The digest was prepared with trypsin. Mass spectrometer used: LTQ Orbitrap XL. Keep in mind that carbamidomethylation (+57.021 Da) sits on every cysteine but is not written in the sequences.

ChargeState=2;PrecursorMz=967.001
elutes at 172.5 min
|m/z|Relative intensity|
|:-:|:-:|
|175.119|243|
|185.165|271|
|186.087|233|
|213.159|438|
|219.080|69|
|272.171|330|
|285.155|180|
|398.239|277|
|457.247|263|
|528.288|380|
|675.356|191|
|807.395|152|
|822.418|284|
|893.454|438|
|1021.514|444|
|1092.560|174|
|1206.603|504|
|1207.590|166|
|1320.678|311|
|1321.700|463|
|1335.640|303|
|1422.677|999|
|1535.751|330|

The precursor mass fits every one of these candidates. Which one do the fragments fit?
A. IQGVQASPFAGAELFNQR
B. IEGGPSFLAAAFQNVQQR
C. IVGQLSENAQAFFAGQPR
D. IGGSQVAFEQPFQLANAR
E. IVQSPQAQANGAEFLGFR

Choice C (IVGQLSENAQAFFAGQPR). Ion matches (b and y): 3 for A, 1 for B, 15 for C, 2 for D and 2 for E.

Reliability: 99%
Peak annotations:
175.119  y(1)
272.171  y(2)
457.247  y(4)
528.288  y(5)
675.356  y(6)
822.418  y(7)
893.454  y(8)
1021.514  y(9)
1092.560  y(10)
1206.603  y(11)
1335.640  y(12)
1422.677  y(13)
1535.751  y(14)
213.159  b(2)
398.239  b(4)
185.165  a(2)
186.087  int(GQ)
285.155  int(VGQ)